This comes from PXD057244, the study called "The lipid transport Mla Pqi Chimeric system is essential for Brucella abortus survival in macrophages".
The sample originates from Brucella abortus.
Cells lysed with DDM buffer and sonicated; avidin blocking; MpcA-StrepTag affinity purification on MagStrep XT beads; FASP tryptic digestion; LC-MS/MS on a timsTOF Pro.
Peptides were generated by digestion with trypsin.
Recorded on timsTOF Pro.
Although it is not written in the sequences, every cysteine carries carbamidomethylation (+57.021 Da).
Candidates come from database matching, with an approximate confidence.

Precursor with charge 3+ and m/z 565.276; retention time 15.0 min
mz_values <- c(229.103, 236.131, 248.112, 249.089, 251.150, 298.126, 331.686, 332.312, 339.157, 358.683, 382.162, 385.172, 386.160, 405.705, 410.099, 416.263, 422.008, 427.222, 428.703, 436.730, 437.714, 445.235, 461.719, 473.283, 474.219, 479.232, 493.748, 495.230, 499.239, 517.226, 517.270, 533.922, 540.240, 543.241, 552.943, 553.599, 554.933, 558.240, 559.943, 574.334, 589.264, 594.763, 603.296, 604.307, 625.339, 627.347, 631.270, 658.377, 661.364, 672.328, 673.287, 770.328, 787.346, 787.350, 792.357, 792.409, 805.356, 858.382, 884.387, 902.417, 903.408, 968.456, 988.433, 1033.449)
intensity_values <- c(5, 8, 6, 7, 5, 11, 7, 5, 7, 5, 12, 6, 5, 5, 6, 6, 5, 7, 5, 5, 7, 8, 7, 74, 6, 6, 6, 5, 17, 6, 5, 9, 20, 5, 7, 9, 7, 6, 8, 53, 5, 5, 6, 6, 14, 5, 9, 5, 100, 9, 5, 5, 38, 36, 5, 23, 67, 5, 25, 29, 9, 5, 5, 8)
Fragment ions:
internal PM: 229.103
b2-H2O: 248.112
internal HI: 251.150
b3-H2O: 385.172
b3-NH3: 386.160
y4: 416.263
y9^2: 445.235
y5: 473.283
y10-H2O^2: 493.748
b4-NH3: 499.239
b9^2: 517.226
y6: 574.334
b5: 603.296
b12-NH3^2: 631.270
y7: 661.364
b6-H2O: 672.328
b7-H2O: 787.350
y8: 792.409
b7: 805.356
b8-H2O: 884.387
b8: 902.417
b9: 1033.449
Suggested sequence: QHHISSDPMSTGAAVR - highly likely
Molecular formula: C69H112N24O24S
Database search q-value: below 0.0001
Source protein: Mth938-like domain-containing protein (BruAb1_0904, Q57DL5)
Organism: Brucella abortus
Residues whose order the peaks leave open: Q1-S5, S6-D7, A13-R16